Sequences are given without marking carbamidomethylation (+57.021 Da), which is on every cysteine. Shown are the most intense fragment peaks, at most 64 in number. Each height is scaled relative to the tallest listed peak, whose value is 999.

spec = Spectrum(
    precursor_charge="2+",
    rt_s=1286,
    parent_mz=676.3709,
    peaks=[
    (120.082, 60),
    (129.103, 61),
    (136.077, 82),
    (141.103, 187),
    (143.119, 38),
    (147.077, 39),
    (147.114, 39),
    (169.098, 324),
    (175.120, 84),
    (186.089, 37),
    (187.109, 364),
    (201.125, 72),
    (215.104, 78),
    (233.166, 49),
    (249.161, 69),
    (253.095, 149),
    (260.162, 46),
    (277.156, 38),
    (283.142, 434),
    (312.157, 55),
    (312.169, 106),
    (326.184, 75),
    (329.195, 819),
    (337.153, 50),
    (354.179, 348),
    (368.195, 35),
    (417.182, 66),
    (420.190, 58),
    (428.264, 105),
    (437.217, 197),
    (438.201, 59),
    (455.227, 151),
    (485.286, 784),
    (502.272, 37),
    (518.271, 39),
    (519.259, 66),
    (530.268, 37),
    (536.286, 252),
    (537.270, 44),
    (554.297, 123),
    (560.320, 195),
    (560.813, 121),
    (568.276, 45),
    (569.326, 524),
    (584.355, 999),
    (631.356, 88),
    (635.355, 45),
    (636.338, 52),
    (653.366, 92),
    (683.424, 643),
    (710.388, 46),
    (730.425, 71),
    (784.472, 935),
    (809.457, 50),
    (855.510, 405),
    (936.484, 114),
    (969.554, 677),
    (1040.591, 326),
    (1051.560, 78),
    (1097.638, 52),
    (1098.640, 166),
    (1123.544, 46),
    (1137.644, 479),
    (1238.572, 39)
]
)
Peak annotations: y1 +R 175.120, y3 +PG 329.195, y4 +V 428.264, y5 +G 485.286, y6 +V 584.355, y7 +V 683.424, y8 +T 784.472, y9 +A 855.510, y10 +N 969.554, y11 +A 1040.591, y12 +P 1137.644, y12++ 569.326, b2 +DV 215.104, b3 +P 312.157, b6 +ANA 568.276, y3-NH3 312.169, y12-H2O++ 560.320, y12-NH3++ 560.813, a2 187.109, internal PA-CO 141.103, internal PA 169.098, internal AN 186.089, internal TV 201.125, internal PAN 283.142, internal PANA 354.179, internal PANAT 455.227, internal PANATV 554.297
Top hit: DVPANATVVGVPGR
Reliability: almost certain, 99%
Alternative assignments: none
Modifications: none
Formula: C58H98N18O19
Precursor error: +1.2 ppm
Share of listed intensity explained: 78%
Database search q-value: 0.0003
Source protein: Serine acetyltransferase (cysE, Q1Q2R7)
Protein's organism: Kuenenia stuttgartiensis
Measured neutral mass: 1350.727 Da
Order not shown by the fragments: D1-V2, P12-G13

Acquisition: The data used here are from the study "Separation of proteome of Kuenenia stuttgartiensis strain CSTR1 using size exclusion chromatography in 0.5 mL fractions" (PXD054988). Biological source: Candidatus Kuenenia stuttgartensis. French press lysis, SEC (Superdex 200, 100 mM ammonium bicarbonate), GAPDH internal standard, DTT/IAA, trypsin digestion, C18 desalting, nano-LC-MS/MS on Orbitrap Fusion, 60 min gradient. The sample: run type: fraction series; strain: CSTR1; material: cell extract; extract: size exclusion fraction F3 (0.5 mL); fraction: F3. Proteolysis was carried out with trypsin. The instrument was Orbitrap Fusion, and the fragmentation method was HCD.